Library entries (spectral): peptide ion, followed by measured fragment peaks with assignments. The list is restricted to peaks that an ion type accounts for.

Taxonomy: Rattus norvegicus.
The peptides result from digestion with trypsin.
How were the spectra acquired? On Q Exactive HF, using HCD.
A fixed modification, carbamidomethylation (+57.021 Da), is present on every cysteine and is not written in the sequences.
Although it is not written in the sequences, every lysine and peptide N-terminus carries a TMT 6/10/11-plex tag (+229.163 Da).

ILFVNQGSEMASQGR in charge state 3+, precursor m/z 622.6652
101.072=16.31 <imm. Q>
120.081=29.07 <imm. F>
158.093=8.58 <y1-NH3>
175.119=38.14 <y1>
230.171=47.77 <whole tag>
232.141=9.73 <y2>
243.110=11.56 <int NQ>
315.260=20.26 <a1>
343.255=46.01 <b1>
447.232=29.18 <y4>
456.340=35.69 <b2>
518.269=41.15 <y5>
603.409=100.00 <b3>
649.311=45.09 <y6>
702.477=53.83 <b4>
778.352=22.31 <y7>
816.521=24.09 <b5>
865.385=21.93 <y8>
922.407=40.72 <y9>
944.580=16.23 <b6>
1088.625=21.19 <b8>
Estimated confidence: 99%

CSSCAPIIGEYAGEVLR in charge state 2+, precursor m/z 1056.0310
175.119=56.17 <y1>
230.171=48.19 <whole tag>
271.177=8.64 <y2-NH3>
362.205=18.05 <a1>
387.272=23.86 <y3>
390.201=52.46 <b1>
477.234=25.93 <b2>
564.265=24.26 <b3>
573.337=11.28 <y5>
644.375=11.64 <y6>
696.302=19.94 <a4>
724.297=55.75 <b4>
767.340=24.68 <a5>
795.335=100.00 <b5>
807.438=32.86 <y7>
977.472=11.29 <a7>
993.501=51.99 <y9>
1005.472=47.54 <b7>
1047.026=22.32 <parent-H2O(2+)>
1047.525=37.29 <parent-NH3(2+)>
1106.586=22.83 <y10>
1118.556=45.71 <b8>
1304.626=19.42 <b10>
1316.724=80.19 <y12>
1387.759=22.33 <y13>
1547.798=13.89 <y14>
1634.828=14.02 <y15>
1721.858=20.11 <y16>
1724.792=8.12 <b14>
Estimated confidence: 99%

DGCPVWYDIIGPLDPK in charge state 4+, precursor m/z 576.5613
136.076=14.21 <imm. Y>
155.082=9.05 <int GP>
159.092=33.51 <imm. W>
230.170=13.57 <whole tag>
237.168=27.12 <y2(2+)>
279.097=4.57 <int YD>
326.173=11.20 <int PLD>
376.276=50.75 <y1>
383.194=15.66 <int GPLD>
392.182=4.30 <int YDI>
465.178=13.16 <int WYD>
473.329=100.00 <y2>
534.256=8.11 <a3>
562.250=52.68 <b3>
588.358=10.37 <y3>
758.372=36.70 <b5>
798.497=4.99 <y5>
855.517=8.40 <y6>
944.447=7.56 <b6>
1222.545=11.19 <b8>
Estimated confidence: 99%